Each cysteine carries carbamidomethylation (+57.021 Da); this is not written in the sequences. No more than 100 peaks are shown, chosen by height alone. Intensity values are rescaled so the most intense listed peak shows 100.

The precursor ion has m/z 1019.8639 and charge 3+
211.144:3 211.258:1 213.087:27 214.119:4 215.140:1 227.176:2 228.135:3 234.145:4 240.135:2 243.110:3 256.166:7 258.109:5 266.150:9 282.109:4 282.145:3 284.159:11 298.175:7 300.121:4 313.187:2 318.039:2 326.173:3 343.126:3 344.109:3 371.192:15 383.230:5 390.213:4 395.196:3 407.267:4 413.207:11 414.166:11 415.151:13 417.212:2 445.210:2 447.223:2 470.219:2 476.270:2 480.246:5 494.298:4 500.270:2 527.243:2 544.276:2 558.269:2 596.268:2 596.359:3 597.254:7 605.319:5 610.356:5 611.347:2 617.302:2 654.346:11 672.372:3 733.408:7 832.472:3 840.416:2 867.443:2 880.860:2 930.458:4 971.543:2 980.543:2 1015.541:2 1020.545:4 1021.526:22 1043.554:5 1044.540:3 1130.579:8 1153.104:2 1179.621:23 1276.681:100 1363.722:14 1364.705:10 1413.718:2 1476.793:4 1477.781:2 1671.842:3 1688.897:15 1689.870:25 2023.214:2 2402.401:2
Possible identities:
* LAADPSVVNLGQGFPDISPPSYVKEELSK: high, 99%
PTMs: none
Molecular formula: C138H217N33O45
Intensity explained: 63%
Cleavages seen: 16 of 28
From protein: Kynurenine--oxoglutarate transaminase 3 (Kyat3, Q71RI9)
Protein positions: 60-88
Precursor neutral mass: 3056.570 Da
Ions assigned: 234.145 = y2 +SK | 476.270 = y4 +EL | 605.319 = y5 +E | 733.408 = y6 +K | 832.472 = y7 +V | 1179.621 = y10 +PSY | 1276.681 = y11 +P | 1363.722 = y12 +S | 1476.793 = y13 +I | 1688.897 = y15 +PD | 1153.104 = y21++ | 256.166 = b3 +LAA | 371.192 = b4 +D | 654.346 = b7 +PSV | 867.443 = b9 +VN | 980.543 = b10 +L | 1671.842 = y15-NH3 | 213.087 = int(DP) | 214.119 = int(VN) | 228.135 = int(NL) | 243.110 = int(GQG) | 258.109 = int(AAD) | 266.150 = int(PSV-H2O) | 282.109 = int(DPS-H2O) | 282.145 = int(SPP) | 284.159 = int(PSV) | 298.175 = int(ISP) | 300.121 = int(DPS) | 313.187 = int(VVN) | 326.173 = int(PDI) | 383.230 = int(PSVV) | 445.210 = int(PPSY) | 447.223 = int(PSYV) | 500.270 = int(KEEL) | 544.276 = int(PPSYV) | 610.356 = int(PSVVNL) | 672.372 = int(PPSYVK)

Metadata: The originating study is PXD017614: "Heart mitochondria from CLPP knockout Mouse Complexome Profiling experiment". The sample originates from Mus musculus. The sample: material: heart mitochondria; extract: digitonin, BN-PAGE gel slices. Digestion was done with trypsin. Instrument: Q Exactive. Multiply charged fragments may be listed at their singly charged m/z, since the data were charge-deconvoluted.